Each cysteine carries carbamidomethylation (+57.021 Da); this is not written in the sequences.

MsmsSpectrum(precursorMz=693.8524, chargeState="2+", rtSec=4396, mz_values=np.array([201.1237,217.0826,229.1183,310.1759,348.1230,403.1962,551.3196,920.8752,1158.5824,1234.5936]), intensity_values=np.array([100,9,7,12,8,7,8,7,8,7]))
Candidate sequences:
- DISEMFLQIYK, 90%
PTMs: none | Elemental formula: C64H99N13O19S | Calculated monoisotopic mass: 1385.6901 Da | Matched intensity: 88% | Cleavages seen: 3 of 10 | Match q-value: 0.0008 | Source protein: Mucin-1 (MUC1, P15941) | Position in protein: 1072-1082 | Protein's organism: Homo sapiens
Peak annotations: 201.1237 [a2], 310.1759 [y2], 217.0826 [int SE], 551.3196 [y4], 1158.5824 [y9], 348.1230 [int SEM], 229.1183 [b2]

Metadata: The biological source of the sample is Homo sapiens. Recorded for this sample: run type: fraction series; material: kidney cortex biopsy, pooled; fraction: gel slice 02. Peptides were generated by digestion with trypsin. MS instrument: Q Exactive HF.